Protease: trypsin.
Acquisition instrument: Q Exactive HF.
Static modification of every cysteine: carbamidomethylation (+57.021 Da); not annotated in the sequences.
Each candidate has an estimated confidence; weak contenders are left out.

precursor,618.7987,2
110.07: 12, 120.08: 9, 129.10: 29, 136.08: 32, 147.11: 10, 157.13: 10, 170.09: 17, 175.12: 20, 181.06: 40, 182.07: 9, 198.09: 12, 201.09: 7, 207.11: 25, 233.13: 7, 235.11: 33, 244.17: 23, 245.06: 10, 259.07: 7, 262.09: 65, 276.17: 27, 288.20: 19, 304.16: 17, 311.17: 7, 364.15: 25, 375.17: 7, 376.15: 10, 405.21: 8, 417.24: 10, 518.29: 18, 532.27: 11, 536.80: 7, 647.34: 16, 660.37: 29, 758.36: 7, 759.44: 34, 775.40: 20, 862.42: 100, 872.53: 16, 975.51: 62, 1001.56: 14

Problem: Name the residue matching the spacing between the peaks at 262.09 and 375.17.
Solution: The step is 113.08; leucine or isoleucine (L/I) has residue mass 113.08 and matches it.

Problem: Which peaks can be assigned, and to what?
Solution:
175.12,y1+
276.17,y2+
405.21,y3+
518.29,y4+
647.34,y5+
775.40,y6+
862.42,y7+
975.51,y8+
262.09,b2+
375.17,b3+
758.36,y6-NH3+
198.09,b2-CH4SO+
245.06,b2-NH3+
311.17,b3-CH4SO+

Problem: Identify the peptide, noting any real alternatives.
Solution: NM[Oxidation]ISQELETR, probability 0.99
Likely interfering peptide: YAEIVKDEIR/2 at m/z 618.34, with b2+ 235.11, y2+ 288.20, b3+ 364.15, y3+ 417.24, y4+ 532.27, y5+ 660.37, y6+ 759.44, y8+ 1001.56